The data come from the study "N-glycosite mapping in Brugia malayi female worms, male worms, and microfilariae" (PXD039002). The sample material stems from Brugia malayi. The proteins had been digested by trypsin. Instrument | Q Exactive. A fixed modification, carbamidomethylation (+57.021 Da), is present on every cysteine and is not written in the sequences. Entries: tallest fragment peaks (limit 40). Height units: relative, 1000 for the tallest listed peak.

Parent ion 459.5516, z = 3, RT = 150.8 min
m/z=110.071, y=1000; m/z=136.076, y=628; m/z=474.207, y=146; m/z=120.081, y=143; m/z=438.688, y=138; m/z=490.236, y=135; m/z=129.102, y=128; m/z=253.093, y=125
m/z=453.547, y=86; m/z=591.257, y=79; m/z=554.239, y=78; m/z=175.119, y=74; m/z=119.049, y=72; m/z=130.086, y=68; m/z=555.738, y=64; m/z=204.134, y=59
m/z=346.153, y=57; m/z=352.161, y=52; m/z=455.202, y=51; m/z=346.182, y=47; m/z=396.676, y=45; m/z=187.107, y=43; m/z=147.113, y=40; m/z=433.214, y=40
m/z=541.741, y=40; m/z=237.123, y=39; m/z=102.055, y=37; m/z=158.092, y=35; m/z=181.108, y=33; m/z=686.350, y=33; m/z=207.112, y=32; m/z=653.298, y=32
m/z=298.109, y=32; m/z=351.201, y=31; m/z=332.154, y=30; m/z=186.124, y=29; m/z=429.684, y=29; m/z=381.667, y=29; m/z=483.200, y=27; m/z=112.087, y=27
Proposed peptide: HDVMAHTYAFGK
Conf.: very strong, 99%
Competing matches: n/a
Modifications: none
Precursor error: -1.0 ppm
Share of listed intensity explained: 68%
From protein: Adenylosuccinate lyase (bma-adsl-1, A0A0I9N4H5)
Residues: 86-97
Precursor neutral mass: 1375.633 Da
Order taken from the database: H1-D2, Y8-A9
Fragment matches:
* 110.071 = immonium H
* 120.081 = immonium F
* 129.102 = y1-H2O+
* 130.086 = y1-NH3+
* 136.076 = immonium Y
* 147.113 = y1+
* 186.124 = y2-H2O+
* 187.107 = y2-NH3+
* 204.134 = y2+
* 253.093 = b2+
* 346.153 = b6++
* 351.201 = y3+
* 352.161 = b3+
* 396.676 = b7++
* 453.547 = parent-H2O+++
* 483.200 = b4+
* 554.239 = b5+
* 686.350 = y6+
Likely also present: HSDRHENAYAYGSGNR/4 at m/z 459.21, with y1+ 175.119, y3+ 346.182, y4+ 433.214, y5+ 490.236, y6+ 653.298